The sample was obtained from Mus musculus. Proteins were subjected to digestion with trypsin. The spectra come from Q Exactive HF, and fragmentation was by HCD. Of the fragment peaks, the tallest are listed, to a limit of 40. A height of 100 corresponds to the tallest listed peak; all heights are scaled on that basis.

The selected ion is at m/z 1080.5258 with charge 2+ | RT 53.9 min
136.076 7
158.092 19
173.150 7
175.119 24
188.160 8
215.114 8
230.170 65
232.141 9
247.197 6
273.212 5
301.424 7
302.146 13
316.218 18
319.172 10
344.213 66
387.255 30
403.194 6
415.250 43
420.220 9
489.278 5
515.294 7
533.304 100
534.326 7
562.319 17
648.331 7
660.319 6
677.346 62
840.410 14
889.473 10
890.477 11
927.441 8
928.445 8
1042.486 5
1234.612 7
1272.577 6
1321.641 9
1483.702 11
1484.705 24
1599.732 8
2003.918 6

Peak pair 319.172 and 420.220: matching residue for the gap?
Difference 101.048, in line with threonine (T) (residue mass 101.048).

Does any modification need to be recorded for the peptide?
Reportable modification: yes; a TMT 6/10/11-plex tag on the N-terminus.

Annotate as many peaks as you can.
ion	m/z
Imm-Y	136.076
y(1)-17	158.092
y(1)	175.119
y(2)-17	215.114
cleaved tag	230.170
y(2)	232.141
y(3)-17	302.146
a(1)	316.218
y(3)	319.172
b(1)	344.213
a(2)	387.255
y(4)-17	403.194
b(2)	415.250
y(4)	420.220
y(5)-18	515.294
y(5)	533.304
a(3)	534.326
b(3)	562.319
y(6)	648.331
b(4)-17	660.319
b(4)	677.346
b(5)	840.410
y(9)	889.473
y(9) M+1	890.477
b(6)	927.441
b(6) M+1	928.445
y(15)	1483.702

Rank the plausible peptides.
#1 [TMT6plex]-NAFDYSGGTEAAVDLTSGR - 0.99

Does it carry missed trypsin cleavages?
Missed sites: 0.

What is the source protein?
Protein piccolo (Pclo, Q9QYX7), residues 2940 to 2958.

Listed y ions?
y1, y2, y3, y4, y5, y6, y9 and y15.

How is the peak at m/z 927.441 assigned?
What appears at m/z 927.441 is b(6), namely the first 6 residues (NAFDYS), charge 1+.